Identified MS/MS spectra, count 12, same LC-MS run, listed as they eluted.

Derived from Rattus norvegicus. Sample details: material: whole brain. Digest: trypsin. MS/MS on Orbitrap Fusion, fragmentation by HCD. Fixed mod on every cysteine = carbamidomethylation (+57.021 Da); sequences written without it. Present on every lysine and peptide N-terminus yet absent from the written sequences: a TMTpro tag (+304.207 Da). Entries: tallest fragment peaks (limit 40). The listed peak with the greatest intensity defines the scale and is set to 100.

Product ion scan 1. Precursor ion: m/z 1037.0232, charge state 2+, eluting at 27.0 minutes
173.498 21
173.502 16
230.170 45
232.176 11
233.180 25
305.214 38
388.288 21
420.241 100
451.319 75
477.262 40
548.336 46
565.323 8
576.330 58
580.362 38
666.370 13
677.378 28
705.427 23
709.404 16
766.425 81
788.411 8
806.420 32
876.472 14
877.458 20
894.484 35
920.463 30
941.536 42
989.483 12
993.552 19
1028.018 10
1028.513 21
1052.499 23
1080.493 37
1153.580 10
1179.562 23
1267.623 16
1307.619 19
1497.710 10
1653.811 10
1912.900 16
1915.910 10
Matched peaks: [(420.241, "b1"), (766.425, "y4"), (451.319, "y1"), (576.330, "b3"), (548.336, "a3"), (477.262, "b2"), (305.214, "intact tag"), (580.362, "y2"), (1080.493, "b7"), (894.484, "y5"), (806.420, "b5"), (920.463, "b6"), (677.378, "b4"), (1052.499, "a7"), (1179.562, "b8"), (1028.513, "p-NH3^2+"), (877.458, "y5-NH3"), (993.552, "y6"), (1307.619, "b9"), (709.404, "y3"), (1267.623, "y8"), (876.472, "y5-H2O"), (1028.018, "p-H2O^2+"), (1653.811, "y12"), (1497.710, "y10"), (1153.580, "y7"), (788.411, "b5-H2O")]
Putative peptide: DGVTENCVQGEEK
Estimated confidence: 99%
Formula: C73[13C]14H143N19[15N]4O32S; Monoisotopic mass: 2072.0341 Da; Matched intensity: 76%

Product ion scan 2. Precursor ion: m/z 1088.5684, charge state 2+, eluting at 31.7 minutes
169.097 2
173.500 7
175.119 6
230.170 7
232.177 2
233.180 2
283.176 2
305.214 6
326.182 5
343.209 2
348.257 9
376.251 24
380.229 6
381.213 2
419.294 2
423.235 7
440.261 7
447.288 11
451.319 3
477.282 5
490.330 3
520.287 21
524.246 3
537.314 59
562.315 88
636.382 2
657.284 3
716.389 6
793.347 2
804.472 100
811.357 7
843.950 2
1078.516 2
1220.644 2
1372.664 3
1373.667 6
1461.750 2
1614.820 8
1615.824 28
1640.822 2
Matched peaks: [(804.472, "y8"), (562.315, "b3"), (537.314, "y5"), (376.251, "b1"), (520.287, "y5-NH3"), (447.288, "b2"), (348.257, "a1"), (1614.820, "y18"), (440.261, "y4"), (423.235, "y4-NH3"), (175.119, "y1"), (716.389, "b5"), (305.214, "intact tag"), (326.182, "y3-NH3"), (1372.664, "b13"), (636.382, "y6"), (343.209, "y3"), (419.294, "a2"), (169.097, "int. PA")]
Putative peptide: AADPGPGSGAATDPAVPPPAR
Estimated confidence: 99%
Formula: C88[13C]7H151N25[15N]2O31; Monoisotopic mass: 2175.1245 Da; Matched intensity: 79%

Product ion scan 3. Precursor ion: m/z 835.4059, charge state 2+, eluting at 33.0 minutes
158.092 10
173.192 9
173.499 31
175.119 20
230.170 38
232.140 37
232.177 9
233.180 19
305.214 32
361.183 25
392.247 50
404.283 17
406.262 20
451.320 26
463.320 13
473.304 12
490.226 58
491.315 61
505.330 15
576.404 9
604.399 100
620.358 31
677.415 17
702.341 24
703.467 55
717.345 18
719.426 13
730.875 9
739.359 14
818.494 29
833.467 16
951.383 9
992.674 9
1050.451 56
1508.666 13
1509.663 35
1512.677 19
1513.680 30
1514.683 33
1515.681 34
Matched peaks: [(490.226, "y4"), (1050.451, "y9"), (232.140, "y2"), (305.214, "intact tag"), (620.358, "b3"), (361.183, "y3"), (175.119, "y1"), (406.262, "b1"), (833.467, "b5"), (505.330, "b2"), (719.426, "b4"), (158.092, "y1-NH3"), (951.383, "y8")]
Putative peptide: TVDVNMTDEEGR
Estimated confidence: 99%
Formula: C61[13C]7H113N17[15N]2O27S; Monoisotopic mass: 1668.7950 Da; Matched intensity: 32%

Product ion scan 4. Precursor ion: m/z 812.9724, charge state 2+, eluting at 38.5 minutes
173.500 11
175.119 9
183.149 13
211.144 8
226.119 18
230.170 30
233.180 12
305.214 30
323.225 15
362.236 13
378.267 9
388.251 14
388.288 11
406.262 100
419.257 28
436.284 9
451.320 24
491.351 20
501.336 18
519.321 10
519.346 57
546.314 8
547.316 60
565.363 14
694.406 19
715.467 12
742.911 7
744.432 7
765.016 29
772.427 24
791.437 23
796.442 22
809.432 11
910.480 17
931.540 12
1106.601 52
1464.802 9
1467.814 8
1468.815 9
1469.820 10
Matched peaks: [(406.262, "b1"), (519.346, "b2"), (1106.601, "y7"), (305.214, "intact tag"), (451.320, "y1"), (491.351, "a2"), (694.406, "y3"), (501.336, "b2-H2O"), (910.480, "y5"), (565.363, "y2"), (183.149, "int. IP-CO"), (715.467, "b4"), (931.540, "b6"), (809.432, "y4"), (378.267, "a1"), (211.144, "int. IP")]
Putative peptide: TIPVTDENK
Estimated confidence: 99%
Formula: C59[13C]14H123N13[15N]4O23; Monoisotopic mass: 1623.9329 Da; Matched intensity: 51%

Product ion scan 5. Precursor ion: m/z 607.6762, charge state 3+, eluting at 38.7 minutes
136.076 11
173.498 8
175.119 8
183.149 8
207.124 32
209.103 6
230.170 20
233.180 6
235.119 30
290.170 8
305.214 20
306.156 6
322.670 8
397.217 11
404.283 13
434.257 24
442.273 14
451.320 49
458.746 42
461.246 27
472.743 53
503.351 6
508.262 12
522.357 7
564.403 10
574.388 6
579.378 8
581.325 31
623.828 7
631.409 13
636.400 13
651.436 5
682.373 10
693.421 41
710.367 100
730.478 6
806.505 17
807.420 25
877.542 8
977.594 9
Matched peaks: [(710.367, "b3"), (472.743, "b5^2+"), (451.320, "y1"), (693.421, "y5"), (207.124, "int. PH-CO"), (581.325, "b2"), (235.119, "int. PH"), (807.420, "b4"), (434.257, "b1"), (305.214, "intact tag"), (806.505, "y6"), (636.400, "y4"), (508.262, "b6^2+"), (682.373, "a3"), (877.542, "y7"), (579.378, "y3"), (522.357, "y2"), (209.103, "int. HA"), (306.156, "int. PHA")]
Putative peptide: EFEPHAIGGGAK
Estimated confidence: 99%
Formula: C70[13C]14H131N17[15N]4O23; Monoisotopic mass: 1820.0078 Da; Matched intensity: 67%

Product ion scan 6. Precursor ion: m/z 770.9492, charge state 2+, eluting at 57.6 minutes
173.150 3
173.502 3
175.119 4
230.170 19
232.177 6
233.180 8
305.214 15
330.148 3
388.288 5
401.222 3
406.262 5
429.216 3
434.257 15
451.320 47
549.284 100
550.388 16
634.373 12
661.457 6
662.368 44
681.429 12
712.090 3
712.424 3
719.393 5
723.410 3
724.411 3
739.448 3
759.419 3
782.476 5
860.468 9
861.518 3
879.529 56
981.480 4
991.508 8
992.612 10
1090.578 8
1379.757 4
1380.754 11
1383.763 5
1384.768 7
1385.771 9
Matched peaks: [(549.284, "b2"), (879.529, "y5"), (451.320, "y1"), (662.368, "b3"), (550.388, "y2"), (434.257, "b1"), (305.214, "intact tag"), (634.373, "a3"), (681.429, "y3"), (992.612, "y6"), (860.468, "b5"), (991.508, "b6"), (1090.578, "b7"), (406.262, "a1"), (782.476, "y4"), (861.518, "y5-H2O"), (330.148, "int. PTM"), (759.419, "b4"), (429.216, "int. PTMV")]
Putative peptide: EDIPTMVK
Estimated confidence: 99%
Formula: C56[13C]14H119N11[15N]4O20S; Monoisotopic mass: 1539.8828 Da; Matched intensity: 76%

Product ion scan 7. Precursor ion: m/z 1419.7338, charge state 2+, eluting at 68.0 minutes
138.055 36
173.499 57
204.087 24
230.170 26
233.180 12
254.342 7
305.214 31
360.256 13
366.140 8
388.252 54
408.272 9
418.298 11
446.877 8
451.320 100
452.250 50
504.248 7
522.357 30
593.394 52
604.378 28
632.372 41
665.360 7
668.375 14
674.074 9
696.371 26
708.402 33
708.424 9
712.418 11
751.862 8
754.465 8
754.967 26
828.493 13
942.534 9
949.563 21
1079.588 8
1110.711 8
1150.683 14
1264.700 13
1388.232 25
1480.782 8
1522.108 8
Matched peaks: [(451.320, "y1"), (593.394, "y3"), (452.250, "b1"), (632.372, "b3-CH4SO"), (305.214, "intact tag"), (522.357, "y2"), (696.371, "b3"), (949.563, "y6"), (668.375, "a3"), (828.493, "b5-CH4SO"), (1264.700, "y9"), (942.534, "b6-CH4SO"), (708.424, "y4"), (1480.782, "y11")]
Putative peptide: M[Oxidation]PFPVNHGASSEDSLLQDAAK
Estimated confidence: 90%
Formula: C111[13C]14H198N28[15N]4O40S; Monoisotopic mass: 2837.4515 Da; Matched intensity: 47%

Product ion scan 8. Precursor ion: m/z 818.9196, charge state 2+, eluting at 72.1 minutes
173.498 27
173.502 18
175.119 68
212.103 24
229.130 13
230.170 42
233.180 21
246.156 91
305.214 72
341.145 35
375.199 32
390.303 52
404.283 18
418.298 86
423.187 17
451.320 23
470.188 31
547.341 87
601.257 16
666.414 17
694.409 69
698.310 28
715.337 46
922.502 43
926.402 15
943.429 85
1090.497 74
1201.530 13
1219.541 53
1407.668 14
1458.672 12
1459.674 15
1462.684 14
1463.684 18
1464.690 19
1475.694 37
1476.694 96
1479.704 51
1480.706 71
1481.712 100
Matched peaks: [(246.156, "y2"), (547.341, "b2"), (418.298, "b1"), (943.429, "y8"), (1090.497, "y9"), (305.214, "intact tag"), (694.409, "b3"), (175.119, "y1"), (1219.541, "y10"), (390.303, "a1"), (715.337, "y6"), (922.502, "b5"), (341.145, "int. PNE"), (375.199, "y3"), (470.188, "int. PNEE"), (698.310, "y6-NH3"), (212.103, "int. PN"), (666.414, "a3"), (601.257, "y5-NH3"), (926.402, "y8-NH3"), (1201.530, "y10-H2O"), (229.130, "y2-NH3")]
Putative peptide: IEFPMPNEEAR
Estimated confidence: 99%
Formula: C66[13C]7H114N16[15N]2O22S; Monoisotopic mass: 1635.8251 Da; Matched intensity: 63%

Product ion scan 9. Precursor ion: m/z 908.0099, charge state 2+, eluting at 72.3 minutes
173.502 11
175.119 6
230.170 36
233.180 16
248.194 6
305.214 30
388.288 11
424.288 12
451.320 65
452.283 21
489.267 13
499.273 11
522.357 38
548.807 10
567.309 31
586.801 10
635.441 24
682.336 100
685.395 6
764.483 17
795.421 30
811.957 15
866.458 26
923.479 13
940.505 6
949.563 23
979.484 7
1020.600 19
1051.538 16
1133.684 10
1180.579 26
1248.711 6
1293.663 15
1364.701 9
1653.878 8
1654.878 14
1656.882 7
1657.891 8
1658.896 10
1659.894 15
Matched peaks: [(682.336, "b3"), (451.320, "y1"), (522.357, "y2"), (567.309, "b2"), (795.421, "b4"), (305.214, "intact tag"), (866.458, "b5"), (1180.579, "b8"), (635.441, "y3"), (949.563, "y6"), (452.283, "b1"), (1020.600, "y7"), (764.483, "y4"), (1051.538, "b7"), (1293.663, "b9"), (923.479, "b6"), (424.288, "a1"), (1133.684, "y8"), (1364.701, "b10"), (1248.711, "y9")]
Putative peptide: FDDIAGQELAK
Estimated confidence: 99%
Formula: C69[13C]14H133N15[15N]4O25; Monoisotopic mass: 1814.0071 Da; Matched intensity: 70%

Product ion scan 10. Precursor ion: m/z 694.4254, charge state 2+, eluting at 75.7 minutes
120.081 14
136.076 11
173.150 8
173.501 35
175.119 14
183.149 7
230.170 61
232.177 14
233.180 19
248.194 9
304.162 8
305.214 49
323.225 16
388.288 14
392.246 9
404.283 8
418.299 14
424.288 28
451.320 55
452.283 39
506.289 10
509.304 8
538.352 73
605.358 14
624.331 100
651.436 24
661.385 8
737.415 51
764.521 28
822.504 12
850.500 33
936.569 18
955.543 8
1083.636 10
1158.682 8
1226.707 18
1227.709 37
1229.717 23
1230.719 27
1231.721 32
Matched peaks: [(624.331, "b3"), (538.352, "y2"), (451.320, "y1"), (737.415, "b4"), (305.214, "intact tag"), (452.283, "b1"), (850.500, "b5"), (424.288, "a1"), (764.521, "y4"), (651.436, "y3"), (936.569, "y6"), (120.081, "F immonium"), (822.504, "a5"), (509.304, "b2")]
Putative peptide: FGDLISK
Estimated confidence: 99%
Formula: C52[13C]14H108N10[15N]4O17; Monoisotopic mass: 1386.8368 Da; Matched intensity: 55%

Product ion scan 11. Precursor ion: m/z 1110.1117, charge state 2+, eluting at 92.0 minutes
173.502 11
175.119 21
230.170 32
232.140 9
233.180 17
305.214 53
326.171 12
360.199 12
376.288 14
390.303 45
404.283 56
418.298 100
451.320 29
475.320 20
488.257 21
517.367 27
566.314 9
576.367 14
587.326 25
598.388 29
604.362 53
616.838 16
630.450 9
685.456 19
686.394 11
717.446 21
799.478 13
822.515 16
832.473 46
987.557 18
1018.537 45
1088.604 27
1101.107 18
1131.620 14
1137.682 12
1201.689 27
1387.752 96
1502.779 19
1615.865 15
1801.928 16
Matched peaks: [(418.298, "b1"), (1387.752, "y13"), (305.214, "intact tag"), (604.362, "b3"), (832.473, "b5"), (390.303, "a1"), (1018.537, "b7"), (1201.689, "y11"), (1088.604, "y10"), (587.326, "y5"), (717.446, "b4"), (175.119, "y1"), (488.257, "y4"), (475.320, "b2"), (1502.779, "y14"), (987.557, "y9"), (1101.107, "p-H2O^2+"), (1801.928, "y17"), (1615.865, "y15"), (576.367, "a3"), (1131.620, "b8"), (799.478, "y7"), (360.199, "y3"), (686.394, "y6"), (232.140, "y2")]
Putative peptide: LGELDGEITSTLVVQQGR
Estimated confidence: 99%
Formula: C89[13C]7H164N24[15N]2O33; Monoisotopic mass: 2218.2130 Da; Matched intensity: 71%

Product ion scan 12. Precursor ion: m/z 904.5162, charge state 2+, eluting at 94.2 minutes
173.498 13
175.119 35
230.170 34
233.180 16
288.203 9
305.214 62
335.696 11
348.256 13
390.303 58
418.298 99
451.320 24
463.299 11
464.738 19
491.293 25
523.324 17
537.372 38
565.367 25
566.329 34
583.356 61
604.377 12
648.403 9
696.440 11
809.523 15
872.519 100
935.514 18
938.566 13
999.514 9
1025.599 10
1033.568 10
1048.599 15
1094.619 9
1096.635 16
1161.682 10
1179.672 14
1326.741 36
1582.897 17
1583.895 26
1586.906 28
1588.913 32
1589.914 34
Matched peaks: [(872.519, "p-CH4SO^2+"), (418.298, "b1"), (305.214, "intact tag"), (583.356, "y5"), (390.303, "a1"), (537.372, "a2"), (1326.741, "y12-CH4SO"), (175.119, "y1"), (566.329, "y5-NH3"), (565.367, "b2"), (935.514, "b6-CH4SO"), (1096.635, "y10"), (1048.599, "b7-CH4SO"), (809.523, "y7"), (1179.672, "y11-CH4SO"), (938.566, "y8"), (696.440, "y6"), (1025.599, "y9"), (1161.682, "b8-CH4SO"), (288.203, "y2"), (648.403, "b3-CH4SO"), (999.514, "b6")]
Putative peptide: IFM[Oxidation]ASEILPPTLR
Estimated confidence: 99%
Formula: C77[13C]7H139N17[15N]2O22S; Monoisotopic mass: 1807.0238 Da; Matched intensity: 67%